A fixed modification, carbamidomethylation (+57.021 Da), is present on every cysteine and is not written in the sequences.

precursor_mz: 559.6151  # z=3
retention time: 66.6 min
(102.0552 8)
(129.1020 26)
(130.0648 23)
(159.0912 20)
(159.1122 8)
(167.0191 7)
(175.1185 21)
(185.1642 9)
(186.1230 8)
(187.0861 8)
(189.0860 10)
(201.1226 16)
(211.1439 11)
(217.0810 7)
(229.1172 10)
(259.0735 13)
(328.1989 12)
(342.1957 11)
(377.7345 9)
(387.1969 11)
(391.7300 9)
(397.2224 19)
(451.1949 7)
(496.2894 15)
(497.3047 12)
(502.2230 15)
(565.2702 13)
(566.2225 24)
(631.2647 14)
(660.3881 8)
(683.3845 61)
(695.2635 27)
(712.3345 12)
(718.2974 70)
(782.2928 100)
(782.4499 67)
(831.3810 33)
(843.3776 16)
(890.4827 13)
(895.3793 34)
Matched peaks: 175.1185 [y1], 451.1949 [y3], 566.2225 [y4], 695.2635 [y5], 782.2928 [y6], 895.3793 [y7], 497.3047 [b5], 683.3845 [b6], 342.1957 [b6^2], 782.4499 [b7], 391.7300 [b7^2], 387.1969 [y3-CH4SO], 502.2230 [y4-CH4SO], 631.2647 [y5-CH4SO], 718.2974 [y6-CH4SO], 831.3810 [y7-CH4SO], 186.1230 [internal-GK], 189.0860 [internal-SE-CO], 201.1226 [internal-IS], 211.1439 [internal-PL], 217.0810 [internal-SE], 397.2224 [internal-PLW], 496.2894 [internal-PLWV], 102.0552 [immonium E], 159.0912 [immonium W]
Match: TGKPLWVISEDM[Oxidation]ER (0.99)
Modifications: oxidation on M12
Calculated monoisotopic mass: 1675.8240 Da
Bonds covered: 8 of 13
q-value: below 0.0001
Source protein: ATP-dependent Clp protease proteolytic subunit (clpP, P12208)
Taxon: Marchantia polymorpha
Observed mass: 1675.823 Da
Residues whose order the peaks leave open: T1-L5, M12-E13

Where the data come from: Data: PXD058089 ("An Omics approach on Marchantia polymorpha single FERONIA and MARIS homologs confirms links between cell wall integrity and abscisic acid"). Species: Marchantia polymorpha. Recorded for this sample: run type: fraction series; material: thallus with rhizoids; pooled conditions: Tak-1, Tak-2, Mpfer-1, Mpmri-1; extract: strong cation exchange fractionation; fraction: SCX fraction 8. Proteins were digested with trypsin. Recorded with HCD fragmentation (instrument: Q Exactive Plus).